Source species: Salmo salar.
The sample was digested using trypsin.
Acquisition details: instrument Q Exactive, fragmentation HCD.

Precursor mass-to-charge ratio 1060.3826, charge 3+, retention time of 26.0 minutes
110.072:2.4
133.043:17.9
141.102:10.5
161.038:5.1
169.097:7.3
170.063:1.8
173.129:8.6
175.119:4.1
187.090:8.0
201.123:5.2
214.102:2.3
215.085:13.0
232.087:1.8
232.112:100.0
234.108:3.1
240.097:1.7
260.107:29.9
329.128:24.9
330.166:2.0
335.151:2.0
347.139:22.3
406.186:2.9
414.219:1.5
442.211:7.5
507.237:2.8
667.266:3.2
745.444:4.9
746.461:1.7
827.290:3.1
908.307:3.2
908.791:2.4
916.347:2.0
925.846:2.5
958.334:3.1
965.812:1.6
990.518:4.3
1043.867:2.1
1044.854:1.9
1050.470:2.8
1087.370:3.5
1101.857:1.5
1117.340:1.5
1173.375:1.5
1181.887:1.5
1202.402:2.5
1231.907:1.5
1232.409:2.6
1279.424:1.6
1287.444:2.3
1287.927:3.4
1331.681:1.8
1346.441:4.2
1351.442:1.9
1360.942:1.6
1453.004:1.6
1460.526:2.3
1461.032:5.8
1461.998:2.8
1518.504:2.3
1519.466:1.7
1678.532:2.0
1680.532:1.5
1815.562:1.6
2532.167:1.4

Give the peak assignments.
175.12 y1
335.15 y2
406.19 y3
507.24 y4
667.27 y5
827.29 y6
958.33 y7
1087.37 y8
1202.40 y9
1346.44 y11
1518.50 y13
1678.53 y14
1815.56 y15
908.31 y15^2+
965.81 y16^2+
1043.87 y18^2+
1231.91 y21^2+
1460.53 y25^2+
260.11 b2
347.14 b3
1287.44 y22-NH3^2+
1351.44 y23-H2O^2+
329.13 b3-H2O
442.21 b4-H2O
133.04 a1
232.11 a2
173.13 int. SL-CO
201.12 int. SL
330.17 int. SLE
110.07 Imm-H
1232.41 y21^2+ 13C
1461.03 y25^2+ 13C

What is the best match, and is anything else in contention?
* C(cam)VSLEQTC(cam)DGVDHC(cam)GDGSDEMC(cam)C(cam)TAC(cam)R: 99%

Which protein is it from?
LOW QUALITY PROTEIN: complement factor I (cfi, A0ABM3EF61), residues 323 to 349.

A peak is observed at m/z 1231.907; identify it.
Assignment for m/z 1231.907: y21^2+, i.e. the last 21 residues (TCDGVDHCGDGSDEMCCTACR), charge 2+.